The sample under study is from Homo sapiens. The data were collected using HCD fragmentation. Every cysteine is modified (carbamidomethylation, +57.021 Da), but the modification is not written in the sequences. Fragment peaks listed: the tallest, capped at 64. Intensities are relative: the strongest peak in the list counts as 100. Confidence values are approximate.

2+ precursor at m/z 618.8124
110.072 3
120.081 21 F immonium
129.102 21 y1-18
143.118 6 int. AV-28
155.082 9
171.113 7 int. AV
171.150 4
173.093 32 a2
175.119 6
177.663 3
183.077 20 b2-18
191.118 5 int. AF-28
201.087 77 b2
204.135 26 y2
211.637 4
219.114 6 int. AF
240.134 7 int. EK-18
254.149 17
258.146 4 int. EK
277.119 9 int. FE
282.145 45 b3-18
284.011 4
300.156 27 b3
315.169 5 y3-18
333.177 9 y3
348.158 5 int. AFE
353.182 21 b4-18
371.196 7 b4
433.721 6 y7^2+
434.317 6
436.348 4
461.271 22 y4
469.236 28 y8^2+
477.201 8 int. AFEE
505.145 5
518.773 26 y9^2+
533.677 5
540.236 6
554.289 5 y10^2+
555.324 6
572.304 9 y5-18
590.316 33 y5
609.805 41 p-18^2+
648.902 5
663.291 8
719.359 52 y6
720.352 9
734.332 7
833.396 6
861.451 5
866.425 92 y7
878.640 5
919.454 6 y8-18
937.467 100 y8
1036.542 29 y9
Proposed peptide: EAVAFEEKEGK
Confidence: confident
Modified residues: none; Molecular formula: C54H85N13O20; Backbone bonds with an ion: 9 of 10; Measured neutral mass: 1235.610 Da